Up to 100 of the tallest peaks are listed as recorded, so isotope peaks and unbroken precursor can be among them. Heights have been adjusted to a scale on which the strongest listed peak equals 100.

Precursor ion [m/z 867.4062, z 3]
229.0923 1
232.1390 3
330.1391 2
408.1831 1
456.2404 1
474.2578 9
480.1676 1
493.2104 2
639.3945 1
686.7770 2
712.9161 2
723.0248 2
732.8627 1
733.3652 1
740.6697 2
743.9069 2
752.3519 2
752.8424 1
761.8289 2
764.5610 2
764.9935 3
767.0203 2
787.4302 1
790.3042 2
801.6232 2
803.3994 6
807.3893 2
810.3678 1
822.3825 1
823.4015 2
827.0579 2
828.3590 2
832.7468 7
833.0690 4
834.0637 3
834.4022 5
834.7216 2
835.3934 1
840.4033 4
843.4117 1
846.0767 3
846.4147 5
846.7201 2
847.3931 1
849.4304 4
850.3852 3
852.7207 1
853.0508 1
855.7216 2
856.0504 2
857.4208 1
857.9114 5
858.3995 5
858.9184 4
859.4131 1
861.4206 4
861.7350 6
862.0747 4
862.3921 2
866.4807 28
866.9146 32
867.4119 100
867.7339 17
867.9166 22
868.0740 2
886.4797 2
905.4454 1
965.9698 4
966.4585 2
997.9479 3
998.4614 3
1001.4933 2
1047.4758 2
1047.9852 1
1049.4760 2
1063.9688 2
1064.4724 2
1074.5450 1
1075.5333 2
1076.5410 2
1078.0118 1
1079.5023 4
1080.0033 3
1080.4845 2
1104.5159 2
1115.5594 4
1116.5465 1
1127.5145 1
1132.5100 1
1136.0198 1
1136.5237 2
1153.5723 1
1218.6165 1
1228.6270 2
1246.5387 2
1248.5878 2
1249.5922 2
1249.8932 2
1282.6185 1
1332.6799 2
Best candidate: NGGTLYYMAPEHLNDVNAKPTEK and a potassium ion in place of a proton (+37.956 Da), position not fixed by the fragments - 0.40
Neutral mass: 2599.197 Da
Assignments: 474.2578: y4 | 861.7350: p-17^3+ | 862.0747: p-17^3+ iso1 | 1115.5594: y10 | 1079.5023: y18^2+ | 1080.0033: y18^2+ iso1 | 997.9479: y17^2+ | 1136.5237: y19^2+ iso1 | 1228.6270: y11 | 330.1391: b4 | 886.4797: y8 | 686.7770: b12^2+ | 1064.4724: b19^2+ iso1 | 1063.9688: b19^2+ | 787.4302: y7 | 1127.5145: y19-17^2+ | 229.0923: b3 | 1136.0198: y19^2+ | 456.2404: y4-18

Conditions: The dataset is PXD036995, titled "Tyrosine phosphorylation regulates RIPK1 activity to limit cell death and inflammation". Material from Homo sapiens was analysed. Recorded for this sample: strain: HEK293T; material: cells; genotype: overexpression of Flag-tagged human RIPK1; treatment: anti-Flag pull-down of Flag-RIPK1; extract: anti-Flag immunoprecipitate, in-gel tryptic digest. Protease used: trypsin. Mass spectrometer: Orbitrap Fusion. Fragmentation method: HCD.